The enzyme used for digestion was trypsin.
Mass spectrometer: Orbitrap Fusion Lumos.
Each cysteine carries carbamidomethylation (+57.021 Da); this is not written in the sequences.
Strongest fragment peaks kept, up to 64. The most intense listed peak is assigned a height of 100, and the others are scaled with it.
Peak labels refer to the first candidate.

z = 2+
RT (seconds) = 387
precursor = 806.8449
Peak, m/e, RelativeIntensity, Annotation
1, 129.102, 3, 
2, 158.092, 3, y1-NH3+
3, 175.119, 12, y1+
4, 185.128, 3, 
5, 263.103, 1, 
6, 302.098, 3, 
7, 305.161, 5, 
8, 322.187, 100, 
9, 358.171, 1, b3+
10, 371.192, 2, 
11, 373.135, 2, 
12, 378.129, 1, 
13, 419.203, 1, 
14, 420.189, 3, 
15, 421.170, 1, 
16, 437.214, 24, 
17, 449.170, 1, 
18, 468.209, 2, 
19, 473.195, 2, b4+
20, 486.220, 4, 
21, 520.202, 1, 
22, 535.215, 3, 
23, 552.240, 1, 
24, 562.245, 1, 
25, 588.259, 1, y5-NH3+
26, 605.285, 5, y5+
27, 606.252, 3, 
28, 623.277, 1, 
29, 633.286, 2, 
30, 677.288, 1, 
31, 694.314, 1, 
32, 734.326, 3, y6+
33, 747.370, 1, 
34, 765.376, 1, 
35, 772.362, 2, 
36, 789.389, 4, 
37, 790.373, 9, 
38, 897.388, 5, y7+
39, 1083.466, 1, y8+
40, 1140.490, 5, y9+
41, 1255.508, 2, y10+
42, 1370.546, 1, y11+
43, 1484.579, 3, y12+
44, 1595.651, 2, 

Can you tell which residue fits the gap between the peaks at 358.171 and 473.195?
The step is 115.024; aspartate (D) has residue mass 115.027 and matches it.

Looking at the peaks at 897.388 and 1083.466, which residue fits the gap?
Peak-to-peak difference 186.078; matches tryptophan (W), residue mass 186.079.

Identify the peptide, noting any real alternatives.
1. KNDDGWYEGVCNR - very strong, 99%